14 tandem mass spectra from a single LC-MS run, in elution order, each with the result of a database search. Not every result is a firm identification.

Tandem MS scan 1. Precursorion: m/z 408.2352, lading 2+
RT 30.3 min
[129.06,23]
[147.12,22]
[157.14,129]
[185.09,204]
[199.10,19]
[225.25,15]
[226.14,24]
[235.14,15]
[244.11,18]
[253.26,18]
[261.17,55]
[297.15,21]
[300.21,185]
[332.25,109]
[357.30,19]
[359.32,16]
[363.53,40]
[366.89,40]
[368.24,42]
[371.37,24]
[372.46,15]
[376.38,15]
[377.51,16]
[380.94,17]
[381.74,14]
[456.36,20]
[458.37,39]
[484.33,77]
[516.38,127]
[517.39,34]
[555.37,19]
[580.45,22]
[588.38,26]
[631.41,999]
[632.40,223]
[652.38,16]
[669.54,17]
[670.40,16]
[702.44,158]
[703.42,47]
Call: LADLAANK [99%]
Elemental formula: C35H62N10O12
Bond coverage: 6 of 7
Protein match: Recombination protein RecR (recR, Q601T0)
Location: 123-130
Peak annotations: 129.06 y(1)-H2O; 147.12 y(1); 157.14 a(2); 185.09 b(2); 261.17 y(2); 300.21 b(3); 332.25 y(3); 484.33 b(5); 516.38 y(5); 517.39 y(5) isotope; 555.37 b(6); 631.41 y(6); 632.40 y(6) isotope; 702.44 y(7); 703.42 y(7) isotope

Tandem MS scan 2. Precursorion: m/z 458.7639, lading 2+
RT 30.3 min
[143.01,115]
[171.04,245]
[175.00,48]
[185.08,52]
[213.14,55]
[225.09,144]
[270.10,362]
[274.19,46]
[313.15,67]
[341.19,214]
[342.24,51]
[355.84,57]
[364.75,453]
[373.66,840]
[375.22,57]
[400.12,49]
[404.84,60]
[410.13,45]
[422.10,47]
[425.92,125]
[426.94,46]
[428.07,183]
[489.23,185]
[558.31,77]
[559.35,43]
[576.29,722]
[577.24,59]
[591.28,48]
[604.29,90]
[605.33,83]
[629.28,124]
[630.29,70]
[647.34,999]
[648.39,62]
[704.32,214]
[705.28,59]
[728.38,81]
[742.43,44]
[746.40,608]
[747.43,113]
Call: GIVASNTVR [99%]
Elemental formula: C38H69N13O13
Bond coverage: 7 of 8
Protein match: Small ribosomal subunit protein uS5 (rpsE, Q601J7)
Location: 151-159
Peak annotations: 143.01 a(2); 171.04 b(2); 175.00 y(1); 270.10 b(3); 274.19 y(2); 313.15 a(4); 341.19 b(4); 364.75 y(7)-H2O++; 373.66 y(7)++; 375.22 y(3); 410.13 b(5)-H2O; 428.07 b(5); 489.23 y(4); 558.31 y(5)-H2O; 576.29 y(5); 577.24 y(5) isotope; 629.28 y(6)-H2O; 647.34 y(6); 648.39 y(6) isotope; 728.38 y(7)-H2O; 742.43 b(8); 746.40 y(7); 747.43 y(7) isotope

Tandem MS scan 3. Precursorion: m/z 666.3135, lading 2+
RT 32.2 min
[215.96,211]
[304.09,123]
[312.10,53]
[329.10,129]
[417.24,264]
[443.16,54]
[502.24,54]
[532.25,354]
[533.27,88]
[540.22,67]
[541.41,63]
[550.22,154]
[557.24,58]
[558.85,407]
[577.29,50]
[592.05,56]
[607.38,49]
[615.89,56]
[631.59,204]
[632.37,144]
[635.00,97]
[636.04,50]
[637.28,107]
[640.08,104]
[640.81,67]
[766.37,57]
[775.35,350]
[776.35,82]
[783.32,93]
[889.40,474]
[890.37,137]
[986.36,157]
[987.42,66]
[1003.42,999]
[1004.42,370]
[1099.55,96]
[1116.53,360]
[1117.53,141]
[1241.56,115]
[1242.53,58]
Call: TNINNNEDLER [99%]
Elemental formula: C52H86N18O23
Bond coverage: 8 of 10
Protein match: Protein translocase subunit SecA (secA, Q601A7)
Location: 959-969
Peak annotations: 215.96 b(2); 304.09 y(2); 312.10 b(3)-NH3; 329.10 b(3); 417.24 y(3); 443.16 b(4); 502.24 y(8)++; 532.25 y(4); 533.27 y(4) isotope; 540.22 b(5)-NH3; 557.24 b(5); 558.85 y(9)++; 615.89 y(10)++; 775.35 y(6); 776.35 y(6) isotope; 783.32 b(7)-NH3; 889.40 y(7); 890.37 y(7) isotope; 986.36 y(8)-NH3; 987.42 y(8)-NH3 isotope; 1003.42 y(8); 1004.42 y(8) isotope; 1099.55 y(9)-NH3; 1116.53 y(9); 1117.53 y(9) isotope

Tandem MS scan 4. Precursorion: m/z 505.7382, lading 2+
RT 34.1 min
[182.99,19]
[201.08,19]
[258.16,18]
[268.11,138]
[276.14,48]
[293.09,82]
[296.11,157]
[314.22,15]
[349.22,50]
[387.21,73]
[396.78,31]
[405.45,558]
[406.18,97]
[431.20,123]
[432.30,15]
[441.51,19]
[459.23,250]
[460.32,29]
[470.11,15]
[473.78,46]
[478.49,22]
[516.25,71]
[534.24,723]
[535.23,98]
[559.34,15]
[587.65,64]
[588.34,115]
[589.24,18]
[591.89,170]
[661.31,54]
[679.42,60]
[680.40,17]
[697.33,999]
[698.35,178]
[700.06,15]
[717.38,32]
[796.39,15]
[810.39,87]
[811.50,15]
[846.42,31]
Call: EAIYEEEK [99%]
Elemental formula: C44H67N9O18
Bond coverage: 4 of 7
Protein match: Oligopeptide transport system permease protein (oppF, Q600F7)
Location: 471-478
Peak annotations: 201.08 b(2); 268.11 y(4)++; 276.14 y(2); 296.11 b(3)-H2O; 314.22 b(3); 349.22 y(5)++; 387.21 y(3)-H2O; 396.78 y(6)-H2O++; 406.18 y(6)++; 459.23 b(4)-H2O; 460.32 b(4)-H2O isotope; 516.25 y(4)-H2O; 534.24 y(4); 535.23 y(4) isotope; 588.34 b(5)-H2O; 589.24 b(5)-H2O isotope; 679.42 y(5)-H2O; 680.40 y(5)-H2O isotope; 697.33 y(5); 698.35 y(5) isotope; 717.38 b(6)-H2O; 810.39 y(6); 811.50 y(6) isotope; 846.42 b(7)-H2O

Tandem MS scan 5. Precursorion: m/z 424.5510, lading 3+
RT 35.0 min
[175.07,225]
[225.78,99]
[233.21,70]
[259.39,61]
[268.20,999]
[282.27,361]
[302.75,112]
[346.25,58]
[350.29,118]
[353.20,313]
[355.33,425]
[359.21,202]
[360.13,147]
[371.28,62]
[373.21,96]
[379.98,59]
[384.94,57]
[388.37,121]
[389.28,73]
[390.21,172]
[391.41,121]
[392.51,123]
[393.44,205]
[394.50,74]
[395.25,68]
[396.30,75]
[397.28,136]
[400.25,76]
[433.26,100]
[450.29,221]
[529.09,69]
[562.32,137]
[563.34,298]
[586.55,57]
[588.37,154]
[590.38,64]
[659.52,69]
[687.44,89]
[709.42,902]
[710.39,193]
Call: HTNPIFEGQTK [98%]
Elemental formula: C56H86N16O18
Bond coverage: 5 of 10
Protein match: DNA topoisomerase (ATP-hydrolyzing) (gyrB, Q601D2)
Location: 332-342
Peak annotations: 225.78 b(4)++; 346.25 y(6)-H2O++; 353.20 b(3); 355.33 y(6)++; 359.21 y(3)-NH3; 433.26 y(4); 450.29 b(4); 562.32 y(5); 563.34 b(5) or b(10)++; 709.42 y(6)

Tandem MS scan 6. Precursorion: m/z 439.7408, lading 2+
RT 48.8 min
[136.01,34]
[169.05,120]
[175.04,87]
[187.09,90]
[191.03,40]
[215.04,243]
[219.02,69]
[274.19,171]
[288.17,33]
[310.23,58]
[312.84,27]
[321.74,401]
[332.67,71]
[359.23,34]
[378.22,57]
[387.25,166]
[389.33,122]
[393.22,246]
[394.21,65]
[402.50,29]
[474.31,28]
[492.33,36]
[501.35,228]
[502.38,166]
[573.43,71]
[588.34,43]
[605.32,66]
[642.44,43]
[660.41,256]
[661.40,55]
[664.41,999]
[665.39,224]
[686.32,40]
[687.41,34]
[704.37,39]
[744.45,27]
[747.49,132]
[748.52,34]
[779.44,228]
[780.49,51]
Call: VDYNLVR [99%]
Elemental formula: C39H63N11O12
Bond coverage: 6 of 6
Protein match: Histidine--tRNA ligase (hisS, Q601R3)
Location: 254-260
Peak annotations: 136.01 imm. Y; 175.04 y(1); 187.09 a(2); 215.04 b(2); 274.19 y(2); 378.22 b(3); 387.25 y(3); 474.31 b(4)-H2O; 492.33 b(4); 501.35 y(4); 588.34 b(5)-NH3; 605.32 b(5); 664.41 y(5); 665.39 y(5) isotope; 686.32 b(6)-H2O; 704.37 b(6); 779.44 y(6); 780.49 y(6) isotope

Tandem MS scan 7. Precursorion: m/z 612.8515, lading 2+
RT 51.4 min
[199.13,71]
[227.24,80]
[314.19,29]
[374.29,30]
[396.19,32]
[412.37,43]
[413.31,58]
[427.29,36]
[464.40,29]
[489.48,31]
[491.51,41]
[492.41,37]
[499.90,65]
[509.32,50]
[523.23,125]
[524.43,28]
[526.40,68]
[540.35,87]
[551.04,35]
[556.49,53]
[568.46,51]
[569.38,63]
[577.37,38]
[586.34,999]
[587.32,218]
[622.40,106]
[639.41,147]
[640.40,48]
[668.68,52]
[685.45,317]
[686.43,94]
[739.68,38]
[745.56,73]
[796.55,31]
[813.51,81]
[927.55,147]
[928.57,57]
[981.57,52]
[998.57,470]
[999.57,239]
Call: IIANQVPDNLK [99%]
Elemental formula: C54H93N15O17
Bond coverage: 7 of 10
Protein match: ATP-dependent serine proteinase, heat shock protein (clpB, Q601C4)
Location: 70-80
Peak annotations: 199.13 a(2); 227.24 b(2); 374.29 y(3); 412.37 b(4); 464.40 y(8)++; 499.90 y(9)++; 523.23 b(5)-NH3; 524.43 b(5)-NH3 isotope; 540.35 b(5); 556.49 y(10)++; 568.46 y(5)-H2O; 569.38 y(5)-NH3; 586.34 y(5); 587.32 y(5) isotope; 622.40 b(6)-NH3; 639.41 b(6); 640.40 b(6) isotope; 685.45 y(6); 686.43 y(6) isotope; 796.55 y(7)-NH3; 813.51 y(7); 927.55 y(8); 928.57 y(8) isotope; 981.57 y(9)-NH3; 998.57 y(9); 999.57 y(9) isotope

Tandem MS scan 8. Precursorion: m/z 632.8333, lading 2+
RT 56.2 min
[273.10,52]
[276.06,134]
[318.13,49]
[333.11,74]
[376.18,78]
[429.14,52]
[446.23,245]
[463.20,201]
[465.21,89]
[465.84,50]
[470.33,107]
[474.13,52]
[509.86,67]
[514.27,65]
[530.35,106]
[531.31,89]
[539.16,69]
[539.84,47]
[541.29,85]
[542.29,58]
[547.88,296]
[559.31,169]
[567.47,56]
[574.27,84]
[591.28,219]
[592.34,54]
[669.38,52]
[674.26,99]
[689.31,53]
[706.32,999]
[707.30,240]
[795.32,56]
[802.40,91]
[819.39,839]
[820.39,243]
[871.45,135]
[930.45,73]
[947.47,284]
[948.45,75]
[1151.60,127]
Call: IGFQIDQSTQK [99%]
Elemental formula: C55H89N15O19
Bond coverage: 8 of 10
Protein match: DUF1410 domain-containing protein (mhp447, Q600K8)
Location: 3673-3683
Peak annotations: 318.13 b(3); 376.18 y(3); 429.14 b(4)-NH3; 446.23 b(4); 463.20 y(4); 465.21 y(8)-H2O++; 474.13 y(8)++; 541.29 b(5)-H2O; 547.88 y(9)++; 559.31 b(5); 567.47 y(10)-H2O++; 574.27 y(5)-NH3; 591.28 y(5); 592.34 y(5) isotope; 674.26 b(6); 689.31 y(6)-NH3; 706.32 y(6); 707.30 y(6) isotope; 802.40 b(7); 819.39 y(7); 820.39 y(7) isotope; 871.45 b(8)-H2O; 930.45 y(8)-NH3; 947.47 y(8); 948.45 y(8) isotope; 1151.60 y(10)

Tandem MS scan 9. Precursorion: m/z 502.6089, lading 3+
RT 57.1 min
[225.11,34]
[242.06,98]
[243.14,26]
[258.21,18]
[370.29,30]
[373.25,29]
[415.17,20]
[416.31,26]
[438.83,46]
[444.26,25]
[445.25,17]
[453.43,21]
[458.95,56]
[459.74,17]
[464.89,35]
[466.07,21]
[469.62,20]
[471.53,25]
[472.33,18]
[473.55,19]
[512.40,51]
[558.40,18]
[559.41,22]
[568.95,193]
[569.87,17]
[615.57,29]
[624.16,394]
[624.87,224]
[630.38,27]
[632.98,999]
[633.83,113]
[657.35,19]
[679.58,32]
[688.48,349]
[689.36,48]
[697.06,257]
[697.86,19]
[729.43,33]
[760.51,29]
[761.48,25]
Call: IQQLFFNNKPEK [99%]
Elemental formula: C70H108N18O19
Bond coverage: 7 of 11
Protein match: Uncharacterized protein (mhp565, Q5ZZZ2)
Location: 718-729
Peak annotations: 242.06 b(2) or b(4)++; 370.29 b(3); 373.25 y(3); 438.83 y(7)++; 512.40 y(8)++; 568.95 y(9)++; 630.38 b(5); 632.98 y(10)++; 697.06 y(11)++; 729.43 y(6)

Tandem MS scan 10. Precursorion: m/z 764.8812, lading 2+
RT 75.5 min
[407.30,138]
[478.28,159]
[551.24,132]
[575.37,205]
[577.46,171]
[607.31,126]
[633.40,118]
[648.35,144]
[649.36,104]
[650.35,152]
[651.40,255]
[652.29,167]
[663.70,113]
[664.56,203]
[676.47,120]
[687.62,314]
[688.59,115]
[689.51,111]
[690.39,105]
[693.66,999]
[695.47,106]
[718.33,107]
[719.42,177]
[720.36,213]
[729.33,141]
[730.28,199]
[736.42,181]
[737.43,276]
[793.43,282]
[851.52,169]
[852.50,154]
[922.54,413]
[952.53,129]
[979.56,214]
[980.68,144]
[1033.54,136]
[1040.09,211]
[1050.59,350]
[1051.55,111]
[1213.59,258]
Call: SDIYQEESVAFIK [50%]; SDIYQEESVAFLK [50%]
Peak annotations (top candidate): 407.30 y(3); 478.28 y(4); 577.46 y(5); 607.31 b(5); 664.56 y(6); 718.33 b(6)-H2O; 719.42 b(6)-NH3; 736.42 b(6); 793.43 y(7); 922.54 y(8); 952.53 b(8); 1033.54 b(9)-H2O or y(9)-NH3; 1050.59 y(9); 1213.59 y(10)

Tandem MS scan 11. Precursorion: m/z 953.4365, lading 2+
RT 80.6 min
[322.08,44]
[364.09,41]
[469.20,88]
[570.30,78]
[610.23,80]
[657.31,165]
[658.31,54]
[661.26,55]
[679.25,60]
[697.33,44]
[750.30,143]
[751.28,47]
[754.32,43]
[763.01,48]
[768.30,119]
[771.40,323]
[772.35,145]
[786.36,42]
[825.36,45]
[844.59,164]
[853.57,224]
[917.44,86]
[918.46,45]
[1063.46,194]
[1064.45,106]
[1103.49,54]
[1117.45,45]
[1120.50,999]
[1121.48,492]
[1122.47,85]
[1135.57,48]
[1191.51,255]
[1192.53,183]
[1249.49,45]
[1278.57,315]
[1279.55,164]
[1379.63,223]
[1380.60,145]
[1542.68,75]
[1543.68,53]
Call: SIYYTSAGEYNSTFFR [99%]
Elemental formula: C88H120N20O28
Bond coverage: 12 of 15
Protein match: Lipoprotein (mhp378, Q600S6)
Location: 373-388
Peak annotations: 322.08 y(2); 364.09 b(3); 469.20 y(3); 570.30 y(4); 610.23 b(5)-H2O; 657.31 y(5); 658.31 y(5) isotope; 697.33 b(6)-H2O; 754.32 y(6)-NH3; 763.01 y(13)-H2O++; 768.30 b(7)-H2O; 771.40 y(6); 772.35 y(6) isotope; 786.36 b(7); 825.36 b(8)-H2O; 844.59 y(14)-H2O++; 853.57 y(14)++; 917.44 y(7)-NH3; 918.46 y(7)-NH3 isotope; 1063.46 y(8); 1064.45 y(8) isotope; 1103.49 y(9)-NH3; 1117.45 b(10)-H2O; 1120.50 y(9); 1121.48 y(9) isotope; 1135.57 b(10); 1191.51 y(10); 1192.53 y(10) isotope; 1249.49 b(11); 1278.57 y(11); 1279.55 y(11) isotope; 1379.63 y(12); 1380.60 y(12) isotope; 1542.68 y(13); 1543.68 y(13) isotope

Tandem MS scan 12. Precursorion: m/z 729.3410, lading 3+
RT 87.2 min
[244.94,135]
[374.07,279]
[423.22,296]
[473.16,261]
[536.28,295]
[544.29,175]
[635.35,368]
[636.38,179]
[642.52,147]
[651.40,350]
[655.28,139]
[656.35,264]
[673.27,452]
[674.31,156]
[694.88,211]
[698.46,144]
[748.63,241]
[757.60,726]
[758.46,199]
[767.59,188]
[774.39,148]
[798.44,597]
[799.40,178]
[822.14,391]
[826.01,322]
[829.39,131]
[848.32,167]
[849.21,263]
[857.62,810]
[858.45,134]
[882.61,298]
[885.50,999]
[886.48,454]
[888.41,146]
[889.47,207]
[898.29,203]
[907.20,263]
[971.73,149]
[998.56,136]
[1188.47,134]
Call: DEEVAETNGENLSYVIFEK [99%]
Elemental formula: C95H144N22O37
Bond coverage: 13 of 18
Protein match: Alanine--tRNA ligase (alaS, Q601M2)
Location: 475-493
Peak annotations: 244.94 b(2); 374.07 b(3); 423.22 y(3); 473.16 b(4); 536.28 y(4); 544.29 b(5); 635.35 y(5); 636.38 y(5) isotope; 651.40 b(12)++; 655.28 b(6)-H2O; 673.27 b(6); 674.31 b(6) isotope; 694.88 b(13)++; 757.60 y(13)++; 767.59 b(14)-H2O++; 774.39 b(7); 798.44 y(6); 799.40 y(6) isotope; 822.14 y(14)++; 826.01 b(15)++; 857.62 y(15)++; 882.61 b(16)++; 885.50 y(7); 886.48 y(7) isotope; 888.41 b(8); 907.20 y(16)++; 971.73 y(17)++; 998.56 y(8); 1188.47 b(11)

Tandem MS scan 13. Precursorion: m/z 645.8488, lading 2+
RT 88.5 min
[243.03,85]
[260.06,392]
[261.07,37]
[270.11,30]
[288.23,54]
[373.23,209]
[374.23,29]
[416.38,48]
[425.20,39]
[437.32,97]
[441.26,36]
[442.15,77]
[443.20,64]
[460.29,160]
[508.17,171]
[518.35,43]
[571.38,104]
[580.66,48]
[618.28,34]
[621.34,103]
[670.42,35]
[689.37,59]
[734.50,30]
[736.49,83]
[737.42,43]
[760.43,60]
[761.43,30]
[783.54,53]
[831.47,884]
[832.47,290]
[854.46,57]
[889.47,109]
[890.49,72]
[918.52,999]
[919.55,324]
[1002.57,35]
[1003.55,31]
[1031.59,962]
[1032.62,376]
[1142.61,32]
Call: MQISPILAFDR [99%]
Elemental formula: C58H95N15O16S
Bond coverage: 7 of 10
Protein match: Aspartyl/glutamyl-tRNA(Asn/Gln) amidotransferase subunit B (gatB, Q602C0)
Location: 69-79
Peak annotations: 243.03 b(2)-NH3; 260.06 b(2); 373.23 b(3); 374.23 b(3) isotope; 416.38 y(7)++; 437.32 y(3); 442.15 b(4)-H2O; 460.29 b(4); 508.17 y(4); 571.38 y(10)-H2O++; 621.34 y(5); 670.42 b(6); 734.50 y(6); 783.54 b(7); 831.47 y(7); 832.47 y(7) isotope; 854.46 b(8); 918.52 y(8); 919.55 y(8) isotope; 1031.59 y(9); 1032.62 y(9) isotope; 1142.61 y(10)-NH3

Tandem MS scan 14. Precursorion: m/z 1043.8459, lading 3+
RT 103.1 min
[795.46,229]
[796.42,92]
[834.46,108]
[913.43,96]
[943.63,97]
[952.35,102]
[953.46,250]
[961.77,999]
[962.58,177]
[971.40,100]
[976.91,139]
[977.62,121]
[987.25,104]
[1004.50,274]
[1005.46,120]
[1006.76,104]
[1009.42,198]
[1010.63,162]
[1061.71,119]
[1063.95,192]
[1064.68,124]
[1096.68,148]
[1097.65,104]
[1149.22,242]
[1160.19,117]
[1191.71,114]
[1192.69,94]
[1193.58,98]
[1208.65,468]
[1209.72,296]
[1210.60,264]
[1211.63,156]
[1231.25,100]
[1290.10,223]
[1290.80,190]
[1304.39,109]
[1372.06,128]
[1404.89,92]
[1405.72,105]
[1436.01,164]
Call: LAPNQFYGLGFPVSEGELNSTLNEYQNK [90%]
Elemental formula: C141H209N35O46
Bond coverage: 8 of 27
Protein match: DUF31 domain-containing protein (mhp630, Q5ZZS7)
Location: 516-543
Peak annotations: 795.46 y(6); 796.42 y(6) isotope; 834.46 b(7); 913.43 y(16)++; 961.77 y(17)++; 1004.50 b(9); 1005.46 b(9) isotope; 1009.42 y(8); 1096.68 y(9); 1097.65 y(9) isotope; 1191.71 b(11)-NH3; 1192.69 b(11)-NH3 isotope; 1193.58 y(10)-NH3; 1208.65 b(11); 1209.72 b(11) isotope; 1404.89 b(13)

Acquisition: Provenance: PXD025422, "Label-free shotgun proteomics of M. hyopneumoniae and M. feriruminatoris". Species in the dataset: Mesomycoplasma hyopneumoniae 232 and Mycoplasma feriruminatoris. Experimental condition: strain: 232; material: cells; medium: Hayflick medium without glucose with 0.5% sodium pyruvate; time: 48 h growth. The protein sample was treated with trypsin for digestion. Instrument: LTQ Orbitrap Velos; fragmentation: CID. Fragment tolerance: 0.5 m/z.